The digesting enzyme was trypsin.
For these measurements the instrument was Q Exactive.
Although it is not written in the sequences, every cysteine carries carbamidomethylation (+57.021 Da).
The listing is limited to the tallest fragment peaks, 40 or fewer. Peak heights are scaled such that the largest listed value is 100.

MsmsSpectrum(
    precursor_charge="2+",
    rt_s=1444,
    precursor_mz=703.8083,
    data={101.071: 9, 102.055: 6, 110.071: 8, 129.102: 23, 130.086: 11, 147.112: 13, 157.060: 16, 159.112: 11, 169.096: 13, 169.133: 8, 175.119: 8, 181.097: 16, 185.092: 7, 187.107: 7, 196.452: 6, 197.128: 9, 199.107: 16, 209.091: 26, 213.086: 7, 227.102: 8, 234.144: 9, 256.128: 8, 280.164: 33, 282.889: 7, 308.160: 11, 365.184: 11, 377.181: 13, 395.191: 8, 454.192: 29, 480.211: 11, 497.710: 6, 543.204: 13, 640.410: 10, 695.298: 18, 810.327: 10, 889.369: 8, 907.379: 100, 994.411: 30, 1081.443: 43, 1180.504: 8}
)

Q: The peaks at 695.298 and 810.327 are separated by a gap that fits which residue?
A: Here the gap is 115.029, a match for aspartate (D) with its residue mass of 115.027.

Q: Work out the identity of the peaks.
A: [(147.112, "y1 +K"), (234.144, "y2 +S"), (365.184, "y3 +M"), (480.211, "y4 +D"), (695.298, "y6 +SQ"), (810.327, "y7 +D"), (907.379, "y8 +P"), (454.192, "y8^2"), (994.411, "y9 +S"), (497.710, "y9^2"), (1081.443, "y10 +S"), (1180.504, "y11 +V"), (227.102, "b2 +EP"), (129.102, "y1-18"), (130.086, "y1-17"), (889.369, "y8-18"), (209.091, "b2-18"), (308.160, "b3-18"), (395.191, "b4-18"), (102.055, "a1"), (199.107, "a2"), (159.112, "internal-VS-28"), (169.096, "internal-VS-18"), (169.133, "internal-PV-28"), (185.092, "internal-SP"), (187.107, "internal-VS"), (197.128, "internal-PV"), (213.086, "internal-PD"), (543.204, "internal-PDSQD"), (101.071, "Imm-Q")]

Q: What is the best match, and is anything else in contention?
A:
* EPVSSPDSQDMSK [99%]

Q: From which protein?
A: Activating signal cointegrator 1 (TRIP4, A0A671V6J8), residues 82 to 94.

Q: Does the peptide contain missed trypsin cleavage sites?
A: Missed sites: 0.